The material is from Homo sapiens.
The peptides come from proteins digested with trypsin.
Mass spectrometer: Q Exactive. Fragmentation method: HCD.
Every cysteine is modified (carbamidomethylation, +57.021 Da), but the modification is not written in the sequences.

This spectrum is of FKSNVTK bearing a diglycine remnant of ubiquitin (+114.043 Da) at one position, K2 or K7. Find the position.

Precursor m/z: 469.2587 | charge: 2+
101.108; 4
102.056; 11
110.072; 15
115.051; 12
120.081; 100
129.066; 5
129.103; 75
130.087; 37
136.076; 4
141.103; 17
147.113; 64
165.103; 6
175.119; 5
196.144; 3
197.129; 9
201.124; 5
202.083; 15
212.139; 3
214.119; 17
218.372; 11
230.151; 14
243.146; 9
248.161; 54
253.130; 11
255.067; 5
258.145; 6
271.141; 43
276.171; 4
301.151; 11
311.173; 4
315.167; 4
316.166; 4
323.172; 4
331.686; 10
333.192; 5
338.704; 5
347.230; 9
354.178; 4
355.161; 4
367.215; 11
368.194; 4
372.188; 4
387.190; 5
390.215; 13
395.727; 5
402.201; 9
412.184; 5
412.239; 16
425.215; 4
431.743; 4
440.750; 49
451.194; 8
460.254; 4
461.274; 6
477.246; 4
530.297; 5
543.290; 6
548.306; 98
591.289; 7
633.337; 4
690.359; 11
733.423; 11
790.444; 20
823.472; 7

Checked against y1 at 147.113, y2 at 248.161 and y5 at 548.306: K2 fits, no fit for K7. K2 carries the modification: FK(gg)SNVTK.

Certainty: 0.99
Interpreted peaks: 120.081 -> Imm-F, 548.306 -> y5, 129.103 -> y1-18, 147.113 -> y1, 248.161 -> y2, 130.087 -> y1-17, 790.444 -> y6, 214.119 -> NV internal, 202.083 -> SN internal, 230.151 -> y2-18, 390.215 -> b2, 301.151 -> SNV internal, 690.359 -> b5, 347.230 -> y3, 402.201 -> SNVT internal, 591.289 -> b4, 543.290 -> K(gg)SNV internal, 461.274 -> y4, 530.297 -> y5-18, 395.727 -> y6^2+, 201.124 -> VT internal, 101.108 -> Imm-K, 477.246 -> b3, 460.254 -> prec-18^2+, 315.167 -> NVT internal